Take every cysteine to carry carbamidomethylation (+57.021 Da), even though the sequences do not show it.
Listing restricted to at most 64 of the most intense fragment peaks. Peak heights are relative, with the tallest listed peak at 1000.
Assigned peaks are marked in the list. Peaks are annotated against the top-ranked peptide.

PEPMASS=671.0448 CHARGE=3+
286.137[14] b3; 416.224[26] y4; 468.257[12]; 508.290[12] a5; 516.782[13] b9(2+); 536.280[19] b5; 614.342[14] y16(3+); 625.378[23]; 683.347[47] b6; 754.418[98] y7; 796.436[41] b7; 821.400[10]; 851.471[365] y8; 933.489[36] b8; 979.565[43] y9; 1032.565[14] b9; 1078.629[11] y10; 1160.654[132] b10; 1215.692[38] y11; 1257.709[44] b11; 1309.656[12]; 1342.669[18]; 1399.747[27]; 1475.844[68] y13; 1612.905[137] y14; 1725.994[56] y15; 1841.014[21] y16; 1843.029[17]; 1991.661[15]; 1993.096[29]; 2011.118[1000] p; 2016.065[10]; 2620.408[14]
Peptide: GLDIHFIHVKPPQLPSGR
Probability: 0.99
Mods: none | Molecular formula: C93H147N27O23 | Calculated monoisotopic mass: 2010.1163 Da | Precursor mass error: -1.9 ppm | Share of listed intensity explained: 92% | Bonds covered: 11 of 17 | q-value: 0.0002 | From protein: Epoxide hydrolase 1 (Ephx1, Q9D379) | Location: 122-139 | Protein's organism: Mus musculus | Measured neutral mass: 2010.113 Da | Specificity: one end was not made by the enzyme | Order not shown by the fragments: G1-L2, P12-L14, P15-R18

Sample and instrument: The specimen is from Mus musculus. Digestion was done with trypsin. Instrument used: timsTOF Pro. Fragment m/z values are singly charged equivalents where a charge could be assigned, and as recorded otherwise.